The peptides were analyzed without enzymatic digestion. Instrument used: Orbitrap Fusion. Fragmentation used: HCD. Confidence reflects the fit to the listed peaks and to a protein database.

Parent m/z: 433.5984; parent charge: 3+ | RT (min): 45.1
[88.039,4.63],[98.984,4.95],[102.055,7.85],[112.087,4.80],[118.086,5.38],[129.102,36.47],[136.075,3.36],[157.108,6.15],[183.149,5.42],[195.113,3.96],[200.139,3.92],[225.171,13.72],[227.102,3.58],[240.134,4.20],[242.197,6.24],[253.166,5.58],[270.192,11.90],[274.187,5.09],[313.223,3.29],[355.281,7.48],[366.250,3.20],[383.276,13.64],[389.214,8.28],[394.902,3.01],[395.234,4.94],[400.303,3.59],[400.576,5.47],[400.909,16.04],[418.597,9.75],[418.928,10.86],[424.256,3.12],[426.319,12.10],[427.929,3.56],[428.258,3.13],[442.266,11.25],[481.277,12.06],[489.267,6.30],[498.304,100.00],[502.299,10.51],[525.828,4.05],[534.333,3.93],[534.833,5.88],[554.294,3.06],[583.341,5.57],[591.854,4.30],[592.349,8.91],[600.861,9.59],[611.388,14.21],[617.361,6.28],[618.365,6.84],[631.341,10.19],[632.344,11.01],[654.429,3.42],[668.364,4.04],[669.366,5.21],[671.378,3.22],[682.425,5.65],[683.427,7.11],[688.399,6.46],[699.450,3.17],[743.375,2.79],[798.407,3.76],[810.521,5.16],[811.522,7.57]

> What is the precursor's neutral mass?
1297.773 Da, calculated as (m/z − 1.00728) × 3.

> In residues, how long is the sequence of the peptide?
Length: 11 residues.

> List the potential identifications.
RLLDIAKKENV, confident, 99%

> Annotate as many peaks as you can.
y1 = 118.086, y4 = 489.267, y5 = 617.361, y6 = 688.399, b2 = 270.192, b3 = 383.276, b4 = 498.304, b5 = 611.388, b6 = 682.425, b7 = 810.521, b9^2 = 534.333, y6-NH3 = 671.378, b2-NH3 = 253.166, b3-NH3 = 366.250, b4-NH3 = 481.277, a2 = 242.197, a3 = 355.281, a6 = 654.429, int(AK) = 200.139, int(IAK) = 313.223, imm. D = 88.039, imm. E = 102.055, imm. R-NH3 = 112.087

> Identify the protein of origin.
Replication factor C subunit 4 (RFC4, P35249), residues 210 to 220.

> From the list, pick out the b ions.
b2, b3, b4, b5, b6, b7 and b9.